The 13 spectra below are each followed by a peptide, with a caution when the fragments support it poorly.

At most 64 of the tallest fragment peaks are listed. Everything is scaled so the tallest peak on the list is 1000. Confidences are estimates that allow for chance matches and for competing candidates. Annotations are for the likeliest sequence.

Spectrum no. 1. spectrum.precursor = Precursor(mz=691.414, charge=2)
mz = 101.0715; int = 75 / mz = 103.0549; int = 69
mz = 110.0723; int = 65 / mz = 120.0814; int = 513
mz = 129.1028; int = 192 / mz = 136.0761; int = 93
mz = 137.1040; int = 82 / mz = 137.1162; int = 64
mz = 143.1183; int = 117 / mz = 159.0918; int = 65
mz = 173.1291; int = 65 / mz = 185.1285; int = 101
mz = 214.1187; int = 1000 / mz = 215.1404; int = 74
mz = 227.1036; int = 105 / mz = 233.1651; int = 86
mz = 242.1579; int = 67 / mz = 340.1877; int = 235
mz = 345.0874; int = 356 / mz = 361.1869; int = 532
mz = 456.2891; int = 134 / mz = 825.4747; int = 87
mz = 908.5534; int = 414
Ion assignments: 242.1579 -> y(2) +SK(+8.01); 456.2891 -> y(4) +TL; 908.5534 -> y(8); 214.1187 -> b(2) +VN; 361.1869 -> b(3) +F; 137.1162 -> y(1)-H2O; 215.1404 -> int IT; 227.1036 -> int PE; 340.1877 -> int LPE; 120.0814 -> F immonium
Leading candidate: VNFLPEIITLSK(+8.01) (prob. 0.90)
Chemical formula: C59[13C]6H108N12[15N]2O18
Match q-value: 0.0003
Source protein: Cytoplasmic dynein 1 heavy chain 1 (DYNC1H1, Q14204)
Residues the ladder does not order: V1-N2, P5-I8, T9-L10, S11-K12

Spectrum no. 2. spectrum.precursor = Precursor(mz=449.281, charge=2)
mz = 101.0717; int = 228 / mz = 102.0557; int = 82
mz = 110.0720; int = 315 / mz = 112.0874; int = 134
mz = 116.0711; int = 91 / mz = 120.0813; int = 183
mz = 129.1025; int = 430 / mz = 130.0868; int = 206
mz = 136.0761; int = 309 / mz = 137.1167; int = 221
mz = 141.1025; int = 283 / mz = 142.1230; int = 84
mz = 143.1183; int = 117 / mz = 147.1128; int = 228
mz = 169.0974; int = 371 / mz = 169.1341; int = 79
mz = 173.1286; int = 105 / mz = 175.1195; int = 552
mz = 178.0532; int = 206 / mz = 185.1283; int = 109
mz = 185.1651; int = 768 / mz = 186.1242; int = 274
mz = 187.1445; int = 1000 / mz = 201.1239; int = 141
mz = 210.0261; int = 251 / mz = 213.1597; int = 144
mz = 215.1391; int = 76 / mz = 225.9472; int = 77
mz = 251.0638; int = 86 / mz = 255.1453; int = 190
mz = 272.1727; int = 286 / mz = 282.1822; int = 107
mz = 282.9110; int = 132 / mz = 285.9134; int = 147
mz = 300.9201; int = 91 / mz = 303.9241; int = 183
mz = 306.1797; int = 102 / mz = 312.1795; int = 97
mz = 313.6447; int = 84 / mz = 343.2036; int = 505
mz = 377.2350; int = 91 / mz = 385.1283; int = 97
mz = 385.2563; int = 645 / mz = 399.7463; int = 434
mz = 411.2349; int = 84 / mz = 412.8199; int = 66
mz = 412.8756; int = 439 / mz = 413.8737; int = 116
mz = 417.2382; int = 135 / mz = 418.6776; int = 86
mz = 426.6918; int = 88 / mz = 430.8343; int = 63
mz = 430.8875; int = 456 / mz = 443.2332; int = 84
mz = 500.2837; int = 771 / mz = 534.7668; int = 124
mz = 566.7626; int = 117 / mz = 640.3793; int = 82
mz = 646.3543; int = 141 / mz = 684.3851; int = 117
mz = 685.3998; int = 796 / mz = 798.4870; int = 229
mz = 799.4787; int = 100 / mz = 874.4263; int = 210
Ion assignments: 175.1195 -> y(1) +R; 272.1727 -> y(2) +P; 385.2563 -> y(3) +L; 500.2837 -> y(4) +D; 685.3998 -> y(5) +K(+57.02); 343.2036 -> y(5)++; 798.4870 -> y(6) +L; 399.7463 -> y(6)++; 213.1597 -> b(2) +VL; 255.1453 -> y(2)-NH3; 185.1651 -> a(2); 112.0874 -> R-NH3 immonium
Leading candidate: VLK(+57.02)DLPR (prob. 0.75)

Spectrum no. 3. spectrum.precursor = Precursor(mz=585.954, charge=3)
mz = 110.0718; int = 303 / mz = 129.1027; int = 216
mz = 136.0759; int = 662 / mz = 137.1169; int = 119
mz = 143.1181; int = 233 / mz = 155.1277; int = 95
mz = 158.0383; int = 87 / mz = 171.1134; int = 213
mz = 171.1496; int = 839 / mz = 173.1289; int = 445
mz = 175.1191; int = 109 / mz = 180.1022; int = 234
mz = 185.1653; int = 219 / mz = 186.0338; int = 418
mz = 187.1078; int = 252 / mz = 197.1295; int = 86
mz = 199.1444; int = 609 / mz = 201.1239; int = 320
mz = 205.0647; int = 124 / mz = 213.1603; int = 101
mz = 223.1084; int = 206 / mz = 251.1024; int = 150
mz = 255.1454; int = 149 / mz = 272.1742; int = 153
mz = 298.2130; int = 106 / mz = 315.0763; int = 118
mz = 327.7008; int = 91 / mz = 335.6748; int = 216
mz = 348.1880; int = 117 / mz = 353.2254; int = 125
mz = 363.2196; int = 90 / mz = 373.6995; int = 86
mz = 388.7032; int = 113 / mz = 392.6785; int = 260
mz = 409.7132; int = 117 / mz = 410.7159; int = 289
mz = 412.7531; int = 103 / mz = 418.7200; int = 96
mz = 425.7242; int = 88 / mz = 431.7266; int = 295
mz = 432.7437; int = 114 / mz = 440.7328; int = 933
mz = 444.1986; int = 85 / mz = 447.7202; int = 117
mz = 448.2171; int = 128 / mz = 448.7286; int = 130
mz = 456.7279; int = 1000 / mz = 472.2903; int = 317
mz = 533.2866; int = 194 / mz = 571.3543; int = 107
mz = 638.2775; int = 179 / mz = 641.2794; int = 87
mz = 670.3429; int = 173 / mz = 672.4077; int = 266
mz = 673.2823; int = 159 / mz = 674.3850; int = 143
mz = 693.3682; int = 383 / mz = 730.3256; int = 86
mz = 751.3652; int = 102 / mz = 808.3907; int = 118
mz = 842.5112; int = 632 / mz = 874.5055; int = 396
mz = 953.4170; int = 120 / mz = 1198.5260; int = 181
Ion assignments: 155.1277 -> y(1) +K(+8.01); 444.1986 -> y(3) +C(+57.02)E; 638.2775 -> y(5) +GH; 751.3652 -> y(6) +L; 953.4170 -> y(8) +SD; 1198.5260 -> y(11) +GST; 673.2823 -> y(12)++ +M(+15.99); 199.1444 -> b(2) +VV; 298.2130 -> b(3) +V; 137.1169 -> y(1)-H2O; 171.1496 -> a(2); 110.0718 -> H immonium
Leading candidate: VVVLM(+15.99)GSTSDLGHC(+57.02)EK(+8.01) (prob. 0.90)
Chemical formula: C66[13C]6H122N18[15N]2O26S2
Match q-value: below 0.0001
Source protein: Bifunctional phosphoribosylaminoimidazole carboxylase/phosphoribosylaminoimidazole succinocarboxamide synthetase (PAICS, P22234)
Residues the ladder does not order: G6-T8, S9-D10, G12-H13, C14-E15

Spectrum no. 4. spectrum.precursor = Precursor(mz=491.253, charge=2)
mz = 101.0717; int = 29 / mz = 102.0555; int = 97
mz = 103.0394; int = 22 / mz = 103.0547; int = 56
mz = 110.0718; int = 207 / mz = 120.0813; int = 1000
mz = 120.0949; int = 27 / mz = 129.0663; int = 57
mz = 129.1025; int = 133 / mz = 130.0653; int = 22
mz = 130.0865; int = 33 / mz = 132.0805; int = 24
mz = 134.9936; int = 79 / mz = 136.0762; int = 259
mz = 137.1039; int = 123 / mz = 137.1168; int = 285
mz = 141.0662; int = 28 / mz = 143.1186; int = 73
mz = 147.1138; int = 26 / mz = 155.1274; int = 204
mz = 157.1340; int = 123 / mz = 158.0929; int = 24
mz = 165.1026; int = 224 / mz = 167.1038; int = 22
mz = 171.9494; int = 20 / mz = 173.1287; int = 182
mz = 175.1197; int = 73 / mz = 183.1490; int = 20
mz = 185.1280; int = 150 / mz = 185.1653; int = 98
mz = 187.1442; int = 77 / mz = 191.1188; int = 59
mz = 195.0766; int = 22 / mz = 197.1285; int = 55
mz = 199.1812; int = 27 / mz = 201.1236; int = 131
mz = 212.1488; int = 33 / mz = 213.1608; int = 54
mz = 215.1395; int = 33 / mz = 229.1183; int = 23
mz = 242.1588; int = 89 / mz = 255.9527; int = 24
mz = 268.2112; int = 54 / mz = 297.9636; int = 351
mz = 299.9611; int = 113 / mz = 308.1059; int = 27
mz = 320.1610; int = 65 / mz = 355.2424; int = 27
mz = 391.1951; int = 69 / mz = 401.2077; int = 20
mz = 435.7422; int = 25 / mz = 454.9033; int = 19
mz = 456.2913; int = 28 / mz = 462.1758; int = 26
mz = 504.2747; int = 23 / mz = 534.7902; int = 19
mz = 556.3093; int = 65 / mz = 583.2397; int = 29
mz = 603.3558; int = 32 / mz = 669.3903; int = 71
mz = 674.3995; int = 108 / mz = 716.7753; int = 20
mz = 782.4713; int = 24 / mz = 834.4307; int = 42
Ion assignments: 155.1274 -> y(1) +K(+8.01); 242.1588 -> y(2) +S; 355.2424 -> y(3) +L; 456.2913 -> y(4) +T; 603.3558 -> y(5) +F; 674.3995 -> y(6) +A; 834.4307 -> y(7) +C(+57.02); 308.1059 -> b(2) +FC(+57.02); 137.1168 -> y(1)-H2O; 320.1610 -> int AFT; 120.0813 -> F immonium
Leading candidate: FC(+57.02)AFTLSK(+8.01) (prob. 0.98)
Chemical formula: C39[13C]6H68N8[15N]2O12S
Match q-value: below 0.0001
Source protein: Dihydroxyacetone phosphate acyltransferase (GNPAT, O15228)
Residues the ladder does not order: none

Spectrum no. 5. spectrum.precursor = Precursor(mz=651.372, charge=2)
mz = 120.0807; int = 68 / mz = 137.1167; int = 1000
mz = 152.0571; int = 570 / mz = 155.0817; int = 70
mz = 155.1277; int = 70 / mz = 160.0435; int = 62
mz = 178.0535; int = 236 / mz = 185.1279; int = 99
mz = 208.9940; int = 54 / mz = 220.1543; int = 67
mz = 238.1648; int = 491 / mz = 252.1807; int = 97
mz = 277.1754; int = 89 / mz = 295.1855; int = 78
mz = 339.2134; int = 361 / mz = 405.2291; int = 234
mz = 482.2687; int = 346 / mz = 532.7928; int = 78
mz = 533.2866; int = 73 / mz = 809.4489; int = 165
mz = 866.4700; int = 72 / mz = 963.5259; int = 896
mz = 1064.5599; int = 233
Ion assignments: 185.1279 -> y(1) +R(+10.01); 809.4489 -> y(8); 405.2291 -> y(8)++; 866.4700 -> y(9) +G; 963.5259 -> y(10) +P; 482.2687 -> y(10)++; 1064.5599 -> y(11) +T; 532.7928 -> y(11)++; 238.1648 -> b(2) +TK(+8.01); 339.2134 -> b(3) +T; 220.1543 -> b(2)-H2O; 155.0817 -> int PG
Leading candidate: TK(+8.01)TPGPGAQSALR(+10.01) (prob. 0.85)
Chemical formula: C42[13C]12H94N12[15N]6O18
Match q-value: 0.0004
Source protein: Small ribosomal subunit protein uS11 (RPS14, P62263)
Residues the ladder does not order: T1-K2, P6-L12

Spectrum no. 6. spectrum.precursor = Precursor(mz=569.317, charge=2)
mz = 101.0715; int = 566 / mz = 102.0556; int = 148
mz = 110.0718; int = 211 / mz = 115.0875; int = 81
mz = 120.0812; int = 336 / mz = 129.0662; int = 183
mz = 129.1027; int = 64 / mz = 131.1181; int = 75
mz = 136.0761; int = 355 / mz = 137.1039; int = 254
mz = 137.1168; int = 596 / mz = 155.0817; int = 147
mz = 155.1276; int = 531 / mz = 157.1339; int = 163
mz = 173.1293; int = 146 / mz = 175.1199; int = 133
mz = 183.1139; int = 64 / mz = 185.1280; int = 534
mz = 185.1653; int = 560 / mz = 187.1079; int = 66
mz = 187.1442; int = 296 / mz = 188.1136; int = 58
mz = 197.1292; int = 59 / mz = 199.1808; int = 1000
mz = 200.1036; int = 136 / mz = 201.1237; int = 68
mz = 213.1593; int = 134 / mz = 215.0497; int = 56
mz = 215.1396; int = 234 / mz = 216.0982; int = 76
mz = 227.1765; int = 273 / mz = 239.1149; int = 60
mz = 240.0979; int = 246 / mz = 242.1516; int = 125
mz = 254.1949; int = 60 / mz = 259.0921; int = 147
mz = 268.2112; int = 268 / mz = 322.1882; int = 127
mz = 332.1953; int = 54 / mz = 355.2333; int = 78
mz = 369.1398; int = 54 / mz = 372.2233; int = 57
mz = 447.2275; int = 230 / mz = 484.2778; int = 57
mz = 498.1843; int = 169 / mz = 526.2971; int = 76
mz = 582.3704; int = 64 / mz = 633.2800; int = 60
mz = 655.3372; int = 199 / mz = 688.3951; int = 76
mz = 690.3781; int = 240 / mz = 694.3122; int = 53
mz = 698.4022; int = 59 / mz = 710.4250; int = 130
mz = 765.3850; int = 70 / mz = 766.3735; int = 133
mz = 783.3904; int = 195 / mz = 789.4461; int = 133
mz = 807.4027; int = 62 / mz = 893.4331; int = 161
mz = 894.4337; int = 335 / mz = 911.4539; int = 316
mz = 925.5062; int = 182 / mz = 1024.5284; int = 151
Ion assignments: 155.1276 -> y(1) +K(+8.01); 268.2112 -> y(2) +I; 526.2971 -> y(4) +EE; 655.3372 -> y(5) +E; 783.3904 -> y(6) +Q; 911.4539 -> y(7) +Q; 1024.5284 -> y(8) +L; 227.1765 -> b(2) +LL; 355.2333 -> b(3) +Q; 137.1168 -> y(1)-H2O; 765.3850 -> y(6)-H2O; 766.3735 -> y(6)-NH3; 893.4331 -> y(7)-H2O; 894.4337 -> y(7)-NH3; 447.2275 -> y(7)-H2O++; 199.1808 -> a(2); 101.0715 -> Q immonium; 102.0556 -> E immonium
Leading candidate: LLQQEEEIK(+8.01) (prob. 0.99)
Chemical formula: C43[13C]6H84N10[15N]2O18
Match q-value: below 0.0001
Source protein: Arginine--tRNA ligase, cytoplasmic (RARS1, P54136)
Residues the ladder does not order: none

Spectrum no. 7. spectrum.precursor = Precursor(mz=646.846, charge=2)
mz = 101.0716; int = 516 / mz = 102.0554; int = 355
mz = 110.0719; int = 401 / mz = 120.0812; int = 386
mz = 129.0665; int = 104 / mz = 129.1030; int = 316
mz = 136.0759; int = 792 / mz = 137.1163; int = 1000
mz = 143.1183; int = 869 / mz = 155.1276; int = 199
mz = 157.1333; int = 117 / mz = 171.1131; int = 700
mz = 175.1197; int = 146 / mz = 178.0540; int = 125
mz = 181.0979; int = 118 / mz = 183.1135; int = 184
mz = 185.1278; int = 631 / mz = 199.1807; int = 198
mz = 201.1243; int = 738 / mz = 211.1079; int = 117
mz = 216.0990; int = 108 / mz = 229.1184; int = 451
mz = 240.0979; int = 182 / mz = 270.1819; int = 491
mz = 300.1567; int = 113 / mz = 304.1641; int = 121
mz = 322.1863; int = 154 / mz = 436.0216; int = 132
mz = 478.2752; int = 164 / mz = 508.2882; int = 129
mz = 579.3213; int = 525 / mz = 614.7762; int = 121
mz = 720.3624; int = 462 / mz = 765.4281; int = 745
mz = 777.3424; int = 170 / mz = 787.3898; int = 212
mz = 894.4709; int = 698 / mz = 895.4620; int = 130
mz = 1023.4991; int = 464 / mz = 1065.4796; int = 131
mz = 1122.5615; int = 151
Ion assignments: 185.1278 -> y(1) +R(+10.01); 322.1863 -> y(2) +H; 478.2752 -> y(4) +GV; 579.3213 -> y(5) +T; 765.4281 -> y(7) +SV; 894.4709 -> y(8) +E; 1023.4991 -> y(9) +E; 1122.5615 -> y(10) +V; 171.1131 -> b(2) +GI; 270.1819 -> b(3) +V; 143.1183 -> a(2); 183.1135 -> int VT-H2O; 201.1243 -> int VT; 211.1079 -> int VE-H2O; 229.1184 -> int VE; 102.0554 -> E immonium; 110.0719 -> H immonium
Leading candidate: GIVEESVTGVHR(+10.01) (prob. 0.99)
Chemical formula: C48[13C]6H91N13[15N]4O19
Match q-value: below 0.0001
Residues the ladder does not order: G1-I2, S6-V7, G9-V10

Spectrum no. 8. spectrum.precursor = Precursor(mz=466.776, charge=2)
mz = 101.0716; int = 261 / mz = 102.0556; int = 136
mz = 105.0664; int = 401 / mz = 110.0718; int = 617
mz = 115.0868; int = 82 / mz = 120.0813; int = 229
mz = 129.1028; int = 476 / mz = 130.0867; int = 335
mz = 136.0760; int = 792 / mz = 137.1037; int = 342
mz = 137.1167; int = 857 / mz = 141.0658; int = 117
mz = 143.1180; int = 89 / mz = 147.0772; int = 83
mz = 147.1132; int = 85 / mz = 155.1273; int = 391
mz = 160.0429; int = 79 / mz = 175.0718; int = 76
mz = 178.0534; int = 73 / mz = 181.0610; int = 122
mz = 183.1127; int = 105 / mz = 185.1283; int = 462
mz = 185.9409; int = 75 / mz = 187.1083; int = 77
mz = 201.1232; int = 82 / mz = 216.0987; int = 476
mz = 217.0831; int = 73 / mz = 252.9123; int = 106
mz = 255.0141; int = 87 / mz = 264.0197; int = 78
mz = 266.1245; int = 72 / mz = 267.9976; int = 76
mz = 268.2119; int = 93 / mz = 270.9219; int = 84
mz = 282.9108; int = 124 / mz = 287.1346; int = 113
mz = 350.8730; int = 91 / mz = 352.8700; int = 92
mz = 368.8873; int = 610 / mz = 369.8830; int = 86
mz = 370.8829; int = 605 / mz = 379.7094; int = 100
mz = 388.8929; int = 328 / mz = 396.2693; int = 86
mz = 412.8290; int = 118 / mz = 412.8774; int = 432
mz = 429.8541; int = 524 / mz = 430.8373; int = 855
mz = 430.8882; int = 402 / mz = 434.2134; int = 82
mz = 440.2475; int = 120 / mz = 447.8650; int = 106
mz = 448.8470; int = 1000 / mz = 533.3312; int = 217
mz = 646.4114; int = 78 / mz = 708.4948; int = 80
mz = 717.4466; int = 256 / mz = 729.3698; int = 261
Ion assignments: 155.1273 -> y(1) +K(+8.01); 268.2119 -> y(2) +L; 396.2693 -> y(3) +Q; 533.3312 -> y(4) +H; 646.4114 -> y(5) +I; 717.4466 -> y(6) +A; 216.0987 -> b(2) +SQ; 287.1346 -> b(3) +A; 137.1167 -> y(1)-H2O; 101.0716 -> Q immonium; 110.0718 -> H immonium
Leading candidate: SQAIHQLK(+8.01) (prob. 0.85)
Chemical formula: C34[13C]6H69N11[15N]2O12
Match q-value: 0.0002
Source protein: Lysine--tRNA ligase (KARS1, Q15046)
Residues the ladder does not order: S1-Q2

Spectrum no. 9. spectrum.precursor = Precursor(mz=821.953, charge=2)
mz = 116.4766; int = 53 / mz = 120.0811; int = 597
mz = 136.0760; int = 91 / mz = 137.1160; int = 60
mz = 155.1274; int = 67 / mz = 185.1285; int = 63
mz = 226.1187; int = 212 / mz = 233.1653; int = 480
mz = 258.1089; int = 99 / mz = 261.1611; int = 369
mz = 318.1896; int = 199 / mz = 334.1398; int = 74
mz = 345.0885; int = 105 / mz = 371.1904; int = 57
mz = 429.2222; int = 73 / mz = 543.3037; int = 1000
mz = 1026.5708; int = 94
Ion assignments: 155.1274 -> y(1) +K(+8.01); 318.1896 -> y(2) +Y; 543.3037 -> y(4) +PQ; 1026.5708 -> y(8); 261.1611 -> b(2) +LF; 137.1160 -> y(1)-H2O; 429.2222 -> y(3)-NH3; 233.1653 -> a(2); 226.1187 -> int PQ; 258.1089 -> int QE; 334.1398 -> int FAD; 371.1904 -> int QEL; 120.0811 -> F immonium; 136.0760 -> Y immonium
Leading candidate: LFADAVQELLPQYK(+8.01) (prob. 0.90)
Chemical formula: C71[13C]6H119N15[15N]2O22
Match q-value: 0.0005
Source protein: DNA replication licensing factor MCM7 (MCM7, P33993)
Residues the ladder does not order: L1-F2, A3-V6, Q7-L10, P11-Q12

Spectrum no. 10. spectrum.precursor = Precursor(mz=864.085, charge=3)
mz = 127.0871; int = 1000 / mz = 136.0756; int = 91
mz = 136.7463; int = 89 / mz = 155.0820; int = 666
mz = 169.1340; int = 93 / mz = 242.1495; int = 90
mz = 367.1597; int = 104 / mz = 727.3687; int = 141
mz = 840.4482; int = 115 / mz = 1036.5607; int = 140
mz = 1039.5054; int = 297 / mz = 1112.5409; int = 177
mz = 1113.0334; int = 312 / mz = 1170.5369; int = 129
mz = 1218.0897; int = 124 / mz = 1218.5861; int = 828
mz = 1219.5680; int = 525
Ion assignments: 242.1495 -> y(2) +GR(+10.01); 727.3687 -> y(9); 840.4482 -> y(10) +L; 1036.5607 -> y(12) +PV; 1112.5409 -> y(22)++; 1218.5861 -> y(24)++ +PD; 155.0820 -> b(2) +GP; 367.1597 -> b(4) +PD; 127.0871 -> a(2); 1113.0334 -> y(22)++ iso1
Leading candidate: GPPDFSSDEER(+10.01)EPTPVLGSGAAAAGR(+10.01) (prob. 0.60)

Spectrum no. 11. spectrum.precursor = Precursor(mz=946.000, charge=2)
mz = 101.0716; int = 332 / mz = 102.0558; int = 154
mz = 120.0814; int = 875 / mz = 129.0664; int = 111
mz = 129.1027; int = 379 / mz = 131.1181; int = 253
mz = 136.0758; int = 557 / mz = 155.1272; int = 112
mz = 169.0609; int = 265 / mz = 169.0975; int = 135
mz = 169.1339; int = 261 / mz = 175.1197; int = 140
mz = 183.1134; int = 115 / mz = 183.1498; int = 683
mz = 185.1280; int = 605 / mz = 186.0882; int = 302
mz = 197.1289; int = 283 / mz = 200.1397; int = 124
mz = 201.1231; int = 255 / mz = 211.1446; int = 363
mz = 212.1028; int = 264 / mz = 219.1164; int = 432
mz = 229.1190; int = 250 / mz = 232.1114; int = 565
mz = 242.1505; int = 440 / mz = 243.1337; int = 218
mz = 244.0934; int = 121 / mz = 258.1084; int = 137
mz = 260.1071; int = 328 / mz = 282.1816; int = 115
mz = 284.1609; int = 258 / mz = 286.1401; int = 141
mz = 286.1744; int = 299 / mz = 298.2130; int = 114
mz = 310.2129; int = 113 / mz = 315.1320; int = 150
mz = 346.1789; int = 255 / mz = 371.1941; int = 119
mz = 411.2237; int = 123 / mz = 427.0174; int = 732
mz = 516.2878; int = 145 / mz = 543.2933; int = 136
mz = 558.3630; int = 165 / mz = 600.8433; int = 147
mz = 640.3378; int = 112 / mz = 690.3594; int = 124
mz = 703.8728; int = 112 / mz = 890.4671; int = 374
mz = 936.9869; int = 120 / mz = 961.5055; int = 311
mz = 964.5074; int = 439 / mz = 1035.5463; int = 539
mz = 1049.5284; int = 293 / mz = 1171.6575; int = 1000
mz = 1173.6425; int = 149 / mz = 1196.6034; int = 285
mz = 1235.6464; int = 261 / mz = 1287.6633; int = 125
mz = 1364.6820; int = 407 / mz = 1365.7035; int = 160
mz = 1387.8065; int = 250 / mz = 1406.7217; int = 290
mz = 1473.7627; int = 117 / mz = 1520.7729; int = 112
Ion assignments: 185.1280 -> y(1) +R(+10.01); 298.2130 -> y(2) +L; 558.3630 -> y(4) +IF; 964.5074 -> y(8); 1035.5463 -> y(9) +A; 1235.6464 -> y(11) +SL; 1364.6820 -> y(12) +E; 1520.7729 -> y(14) +GV; 242.1505 -> b(2) +IQ; 371.1941 -> b(3) +E; 890.4671 -> y(7)-NH3; 936.9869 -> prec-H2O++; 286.1401 -> int EGV; 315.1320 -> int QEG; 101.0716 -> Q immonium; 102.0558 -> E immonium; 120.0814 -> F immonium; 136.0758 -> Y immonium
Leading candidate: IQEGVESLAGYADIFLR(+10.01) (prob. 0.99)
Chemical formula: C79[13C]6H133N17[15N]4O27
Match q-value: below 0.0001
Source protein: Propionyl-CoA carboxylase beta chain, mitochondrial (PCCB, P05166)
Residues the ladder does not order: I1-Q2, G4-V5, S7-L8, G10-D13, I14-F15

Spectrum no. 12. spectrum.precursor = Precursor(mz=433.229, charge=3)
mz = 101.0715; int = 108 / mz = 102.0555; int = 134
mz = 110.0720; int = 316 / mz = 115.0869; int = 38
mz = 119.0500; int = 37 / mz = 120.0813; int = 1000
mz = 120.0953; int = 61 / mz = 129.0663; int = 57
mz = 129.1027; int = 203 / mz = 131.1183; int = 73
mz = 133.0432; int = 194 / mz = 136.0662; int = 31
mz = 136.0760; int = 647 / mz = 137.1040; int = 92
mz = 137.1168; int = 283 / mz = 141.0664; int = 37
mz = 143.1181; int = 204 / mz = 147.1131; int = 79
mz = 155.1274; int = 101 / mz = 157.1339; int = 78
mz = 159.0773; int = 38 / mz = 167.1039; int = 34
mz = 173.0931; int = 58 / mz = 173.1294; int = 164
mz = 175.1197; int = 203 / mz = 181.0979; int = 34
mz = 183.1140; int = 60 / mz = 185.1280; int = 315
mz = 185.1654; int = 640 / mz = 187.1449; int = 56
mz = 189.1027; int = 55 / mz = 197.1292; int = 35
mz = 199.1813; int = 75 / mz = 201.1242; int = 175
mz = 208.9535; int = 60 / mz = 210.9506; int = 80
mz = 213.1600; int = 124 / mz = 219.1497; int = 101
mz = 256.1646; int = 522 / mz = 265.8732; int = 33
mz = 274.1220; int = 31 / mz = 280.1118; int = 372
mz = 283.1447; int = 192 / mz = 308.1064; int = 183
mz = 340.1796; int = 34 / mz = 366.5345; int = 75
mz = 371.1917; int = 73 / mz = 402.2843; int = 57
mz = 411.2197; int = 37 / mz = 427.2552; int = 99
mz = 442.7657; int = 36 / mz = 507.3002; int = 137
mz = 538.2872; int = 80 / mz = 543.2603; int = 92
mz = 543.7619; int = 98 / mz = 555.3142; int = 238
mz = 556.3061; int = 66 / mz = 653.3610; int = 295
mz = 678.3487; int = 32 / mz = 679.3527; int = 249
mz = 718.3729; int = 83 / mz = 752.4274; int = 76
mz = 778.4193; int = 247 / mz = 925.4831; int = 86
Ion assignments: 185.1280 -> y(1) +R(+10.01); 256.1646 -> y(2) +A; 371.1917 -> y(3) +D; 507.3002 -> y(4) +K(+8.01); 679.3527 -> y(6) +GD; 340.1796 -> y(6)++; 778.4193 -> y(7) +V; 925.4831 -> y(8) +F; 543.2603 -> y(9)++ +C(+57.02); 213.1600 -> b(2) +VI; 185.1654 -> a(2); 120.0813 -> F immonium; 133.0432 -> C(cam) immonium; 543.7619 -> y(9)++ iso1
Leading candidate: VIC(+57.02)FVGDK(+8.01)DAR(+10.01) (prob. 0.99)
Chemical formula: C43[13C]12H90N10[15N]6O17S
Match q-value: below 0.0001
Source protein: SWI/SNF-related matrix-associated actin-dependent regulator of chromatin subfamily A member 1 (SMARCA1, P28370)
Residues the ladder does not order: V1-I2, G6-D7

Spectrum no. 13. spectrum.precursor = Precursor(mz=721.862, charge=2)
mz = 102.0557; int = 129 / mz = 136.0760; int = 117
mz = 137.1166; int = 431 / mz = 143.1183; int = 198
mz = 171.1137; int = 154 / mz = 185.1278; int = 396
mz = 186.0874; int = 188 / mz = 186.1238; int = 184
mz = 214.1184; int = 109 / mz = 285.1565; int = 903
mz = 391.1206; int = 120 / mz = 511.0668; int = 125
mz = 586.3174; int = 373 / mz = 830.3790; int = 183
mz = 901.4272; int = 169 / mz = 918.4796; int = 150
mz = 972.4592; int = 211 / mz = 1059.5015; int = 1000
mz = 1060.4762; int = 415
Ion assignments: 185.1278 -> y(1) +R(+10.01); 586.3174 -> y(5); 830.3790 -> y(7) +ED; 901.4272 -> y(8) +A; 972.4592 -> y(9) +A; 1059.5015 -> y(10) +S; 171.1137 -> b(2) +VA; 285.1565 -> b(3) +N; 143.1183 -> a(2); 186.0874 -> int AN; 186.1238 -> int NV-CO; 214.1184 -> int NV; 102.0557 -> E immonium
Leading candidate: VANVSAAEDSVSQR(+10.01) (prob. 0.99)
Chemical formula: C51[13C]6H97N15[15N]4O24
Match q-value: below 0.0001
Source protein: Probable ATP-dependent RNA helicase DDX56 (DDX56, Q9NY93)
Residues the ladder does not order: V1-A2, E8-D9, S10-Q13

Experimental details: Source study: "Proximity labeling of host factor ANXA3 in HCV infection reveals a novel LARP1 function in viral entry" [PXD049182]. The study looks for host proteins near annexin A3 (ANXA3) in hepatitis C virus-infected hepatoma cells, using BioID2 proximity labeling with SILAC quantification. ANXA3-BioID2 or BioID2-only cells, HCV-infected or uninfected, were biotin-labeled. The sample: organism: Homo sapiens; hepatitis C virus; strain: Huh7.5; material: cell lysate streptavidin pull-down; extract: biotinylated proteins, streptavidin enrichment, in-gel trypsin digest. Digestion of the proteins employed trypsin. Setup: Q Exactive, HCD.